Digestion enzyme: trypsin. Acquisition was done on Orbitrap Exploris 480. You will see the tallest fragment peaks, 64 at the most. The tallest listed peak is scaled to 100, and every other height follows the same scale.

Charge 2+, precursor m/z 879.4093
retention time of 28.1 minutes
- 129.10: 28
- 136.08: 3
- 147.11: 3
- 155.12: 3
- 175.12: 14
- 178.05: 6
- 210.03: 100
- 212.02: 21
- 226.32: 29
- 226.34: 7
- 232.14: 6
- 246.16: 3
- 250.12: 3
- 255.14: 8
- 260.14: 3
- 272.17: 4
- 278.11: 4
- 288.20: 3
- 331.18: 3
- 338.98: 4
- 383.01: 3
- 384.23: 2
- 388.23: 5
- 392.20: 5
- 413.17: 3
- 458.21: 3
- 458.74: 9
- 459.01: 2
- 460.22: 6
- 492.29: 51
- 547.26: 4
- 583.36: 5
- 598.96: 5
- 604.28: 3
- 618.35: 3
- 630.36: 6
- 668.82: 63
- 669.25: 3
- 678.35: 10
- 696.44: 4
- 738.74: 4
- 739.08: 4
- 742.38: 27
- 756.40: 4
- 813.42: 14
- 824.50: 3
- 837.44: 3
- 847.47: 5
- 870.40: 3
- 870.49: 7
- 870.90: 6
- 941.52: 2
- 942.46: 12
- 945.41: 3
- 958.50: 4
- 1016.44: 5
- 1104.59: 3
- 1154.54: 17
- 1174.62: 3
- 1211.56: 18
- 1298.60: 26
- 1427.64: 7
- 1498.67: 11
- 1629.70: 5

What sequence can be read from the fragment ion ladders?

Converting the precursor at m/z 879.4093 (2+) to neutral mass gives 1756.804 Da.

y series, C-terminal residue first, counted from water plus a proton (19.018):
y1 175.12: +156.10 = R
y2 246.16: +71.04 = A
y4 388.23: +142.07 = maybe A + A
y ion 742.38: +354.15 = residues not identified by this step
y ion 813.42: +71.04 = A
y ion 942.46: +129.04 = E
y ion 1154.54: +212.08 = maybe D + P; order not shown
y ion 1211.56: +57.02 = G
y ion 1298.60: +87.04 = S
y ion 1427.64: +129.04 = E
y ion 1498.67: +71.03 = A
y ion 1629.70: +131.03 = M
Remainder from the last y ion to MH+: 128.11 = K

Here is the b series, read from the N-terminus and starting from a proton (1.007):
b2 260.14: +259.13 = maybe K + M; order not shown
b3 331.18: +71.04 = A
b4 460.22: +129.04 = E
b5 547.26: +87.04 = S
b6 604.28: +57.02 = G
b ion 945.41: +341.13 = residues not identified by this step
b ion 1016.44: +71.03 = A

Partial sequence: KMAESG[212.08]EA[354.15][142.07]AR.

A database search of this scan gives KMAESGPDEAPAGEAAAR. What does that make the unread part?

The gap of 212.08 is PD, calculated 212.080.
The gap of 354.15 is PAGE, calculated 354.154.
The gap of 142.07 is AA, calculated 142.074.
Its calculated mass is 1756.805 Da, and the precursor gives 1756.804.

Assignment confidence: almost certain
Identified fragments:
- 175.12: y1
- 246.16: y2
- 260.14: b2
- 331.18: b3
- 388.23: y4
- 413.17: PDEA internal
- 460.22: b4
- 547.26: b5
- 604.28: b6
- 742.38: y8
- 813.42: y9
- 870.40: precursor-H2O^2
- 870.90: precursor-NH3^2
- 942.46: y10
- 945.41: b9
- 1016.44: b10
- 1154.54: y12
- 1211.56: y13
- 1298.60: y14
- 1427.64: y15
- 1498.67: y16
- 1629.70: y17